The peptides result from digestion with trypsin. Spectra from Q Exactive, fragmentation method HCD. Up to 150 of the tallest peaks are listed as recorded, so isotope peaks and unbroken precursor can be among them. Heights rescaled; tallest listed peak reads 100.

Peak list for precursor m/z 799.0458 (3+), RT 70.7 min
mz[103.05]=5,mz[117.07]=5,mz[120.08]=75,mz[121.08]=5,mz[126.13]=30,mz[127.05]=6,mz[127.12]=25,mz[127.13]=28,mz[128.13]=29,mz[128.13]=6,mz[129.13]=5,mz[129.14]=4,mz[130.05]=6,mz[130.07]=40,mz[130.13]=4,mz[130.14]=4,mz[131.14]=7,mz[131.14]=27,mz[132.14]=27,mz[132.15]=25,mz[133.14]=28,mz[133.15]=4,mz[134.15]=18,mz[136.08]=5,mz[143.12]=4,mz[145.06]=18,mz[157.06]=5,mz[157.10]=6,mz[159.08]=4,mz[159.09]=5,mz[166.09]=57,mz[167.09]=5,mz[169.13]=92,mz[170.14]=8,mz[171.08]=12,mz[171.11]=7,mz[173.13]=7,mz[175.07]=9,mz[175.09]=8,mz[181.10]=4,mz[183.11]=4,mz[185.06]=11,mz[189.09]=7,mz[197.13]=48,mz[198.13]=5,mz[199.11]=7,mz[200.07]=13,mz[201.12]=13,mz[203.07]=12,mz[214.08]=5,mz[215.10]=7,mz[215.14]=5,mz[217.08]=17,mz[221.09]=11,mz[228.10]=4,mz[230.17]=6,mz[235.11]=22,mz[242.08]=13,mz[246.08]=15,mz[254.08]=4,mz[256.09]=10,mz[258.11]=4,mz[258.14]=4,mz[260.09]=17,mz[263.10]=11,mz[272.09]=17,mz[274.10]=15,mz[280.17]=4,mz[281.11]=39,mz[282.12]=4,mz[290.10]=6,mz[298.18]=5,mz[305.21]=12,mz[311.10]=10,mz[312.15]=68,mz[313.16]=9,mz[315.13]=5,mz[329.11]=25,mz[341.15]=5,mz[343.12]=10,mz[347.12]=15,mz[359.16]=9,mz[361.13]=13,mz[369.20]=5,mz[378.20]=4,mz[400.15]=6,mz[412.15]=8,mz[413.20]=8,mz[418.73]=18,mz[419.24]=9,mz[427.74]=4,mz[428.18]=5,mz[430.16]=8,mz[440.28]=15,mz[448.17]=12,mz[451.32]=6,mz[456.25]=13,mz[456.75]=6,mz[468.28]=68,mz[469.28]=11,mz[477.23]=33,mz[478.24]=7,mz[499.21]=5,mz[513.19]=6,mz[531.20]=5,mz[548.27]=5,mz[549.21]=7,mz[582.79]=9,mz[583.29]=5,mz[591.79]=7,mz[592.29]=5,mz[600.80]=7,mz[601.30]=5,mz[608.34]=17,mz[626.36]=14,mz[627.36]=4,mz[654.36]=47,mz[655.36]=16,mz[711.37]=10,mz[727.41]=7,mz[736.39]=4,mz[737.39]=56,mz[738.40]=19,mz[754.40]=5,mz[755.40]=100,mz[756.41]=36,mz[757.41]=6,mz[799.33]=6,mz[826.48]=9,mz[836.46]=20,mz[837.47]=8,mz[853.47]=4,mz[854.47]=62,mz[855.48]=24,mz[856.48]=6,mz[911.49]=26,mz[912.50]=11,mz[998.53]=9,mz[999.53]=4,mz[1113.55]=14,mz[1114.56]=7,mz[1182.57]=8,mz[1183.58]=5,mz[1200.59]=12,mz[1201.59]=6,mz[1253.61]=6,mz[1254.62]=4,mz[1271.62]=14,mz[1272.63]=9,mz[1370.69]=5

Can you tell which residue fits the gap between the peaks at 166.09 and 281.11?
Here the gap is 115.02, a match for aspartate (D) with its residue mass of 115.03.

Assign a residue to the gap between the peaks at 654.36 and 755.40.
Delta = 101.04; match: threonine (T) (residue mass 101.05).

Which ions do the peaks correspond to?
internal GS-CO at 117.07; imm(F) at 120.08; imm(F) isotope at 121.08; reporter ion at 126.13; internal GS-H2O at 127.05; reporter ion at 127.12; reporter ion at 127.13; reporter ion at 128.13; reporter ion at 128.13; reporter ion at 129.13; reporter ion at 129.14; reporter ion at 130.13; reporter ion at 130.14; reporter ion at 131.14; reporter ion at 131.14; reporter ion at 132.14; reporter ion at 132.15; reporter ion at 133.14; reporter ion at 133.15; reporter ion at 134.15; imm(Y) at 136.08; internal AV-CO at 143.12; internal GS at 145.06; internal SS-H2O at 157.06; internal VG at 157.10; internal SA at 159.08; imm(W) at 159.09; y1 at 166.09; y1 isotope at 167.09; internal PV-CO at 169.13; internal PV-CO isotope at 170.14; internal TS-H2O at 171.08; internal AV at 171.11; internal TV-CO at 173.13; internal SS at 175.07; internal TP-H2O at 181.10; internal TV-H2O at 183.11; internal SD-H2O at 185.06; internal TS at 189.09; internal PV at 197.13; internal PV isotope at 198.13; internal TP at 199.11; internal TV at 201.12; internal SD at 203.07; internal VD at 215.10; internal DT at 217.08; internal GSD-H2O at 242.08; internal DSA-H2O at 256.09; internal TVG at 258.14; internal GSD at 260.09; y2-H2O at 263.10; internal SDS-H2O at 272.09; internal DSA at 274.10; internal TPV-H2O at 280.17; y2 at 281.11; y2 isotope at 282.12; internal SDS at 290.10; internal TPV at 298.18; whole tag at 305.21; internal PVD at 312.15; internal PVD isotope at 313.16; internal GSDS at 347.12; internal VGSD at 359.16; internal SDSA at 361.13; internal DTPV at 413.20; a1 at 440.28; b1 at 468.28; b1 isotope at 469.28; y4 at 477.23; y4 isotope at 478.24; a2 at 626.36; a2 isotope at 627.36; b2 at 654.36; b2 isotope at 655.36; a3 at 727.41; b3-H2O at 737.39; b3-H2O isotope at 738.40; b3 at 755.40; b3 isotope at 756.41; b3 2nd isotope at 757.41; a4 at 826.48; b4-H2O at 836.46; b4-H2O isotope at 837.47; b4 at 854.47; b4 isotope at 855.48; b4 2nd isotope at 856.48; b5 at 911.49; b5 isotope at 912.50; b6 at 998.53; b6 isotope at 999.53; b7 at 1113.55; b7 isotope at 1114.56; b8-H2O at 1182.57; b8-H2O isotope at 1183.58; b8 at 1200.59; b8 isotope at 1201.59; b9-H2O at 1253.61; b9-H2O isotope at 1254.62; b9 at 1271.62; b9 isotope at 1272.63; b10 at 1370.69

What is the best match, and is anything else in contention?
(+304.21)-YWTVGSDSAVTSSGDTPVDF [very high, 99%]

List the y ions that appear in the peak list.
y1, y2 and y4.

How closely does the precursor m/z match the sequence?
The calculated value is m/z 799.0469, and the resulting error is -1.3 ppm.